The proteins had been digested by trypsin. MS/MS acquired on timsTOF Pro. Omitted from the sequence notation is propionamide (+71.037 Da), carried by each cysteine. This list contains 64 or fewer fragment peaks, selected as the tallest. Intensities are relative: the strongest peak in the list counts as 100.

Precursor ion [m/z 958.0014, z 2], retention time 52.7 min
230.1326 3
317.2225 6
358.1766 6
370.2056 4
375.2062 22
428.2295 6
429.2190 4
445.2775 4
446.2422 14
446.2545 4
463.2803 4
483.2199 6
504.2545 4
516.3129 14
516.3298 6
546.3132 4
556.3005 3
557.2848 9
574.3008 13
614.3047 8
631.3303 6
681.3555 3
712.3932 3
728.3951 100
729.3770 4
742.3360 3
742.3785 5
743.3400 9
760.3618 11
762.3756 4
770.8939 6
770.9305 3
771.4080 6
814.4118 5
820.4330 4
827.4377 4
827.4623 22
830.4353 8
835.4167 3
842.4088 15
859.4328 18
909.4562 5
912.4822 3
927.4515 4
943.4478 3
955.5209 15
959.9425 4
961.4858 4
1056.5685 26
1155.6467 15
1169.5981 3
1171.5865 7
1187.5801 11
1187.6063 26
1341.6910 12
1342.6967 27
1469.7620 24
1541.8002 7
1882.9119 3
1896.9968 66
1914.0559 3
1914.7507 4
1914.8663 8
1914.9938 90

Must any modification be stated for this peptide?
No modifications to list.

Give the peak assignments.
317.2225: y3 | 445.2775: y4 | 516.3129: y5 | 728.3951: y7 | 827.4623: y8 | 955.5209: y9 | 1056.5685: y10 | 1155.6467: y11 | 1341.6910: y13 | 1469.7620: y14 | 770.8939: y15^2 | 820.4330: y16^2 | 375.2062: b3 | 446.2422: b4 | 574.3008: b5 | 631.3303: b6 | 760.3618: b7 | 859.4328: b8 | 1187.6063: b11 | 762.3756: y15-NH3^2 | 358.1766: b3-NH3 | 428.2295: b4-H2O | 429.2190: b4-NH3 | 614.3047: b6-NH3 | 743.3400: b7-NH3 | 842.4088: b8-NH3 | 943.4478: b9-NH3 | 1169.5981: b11-H2O | 1914.9938: precursor | 483.2199: PDAQA internal

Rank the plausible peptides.
QFVAQGEVTQVPDAQAVK
Reliability: 0.99
Alternatives: none in contention

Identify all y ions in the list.
y3, y4, y5, y7, y8, y9, y10, y11, y13, y14, y15 and y16.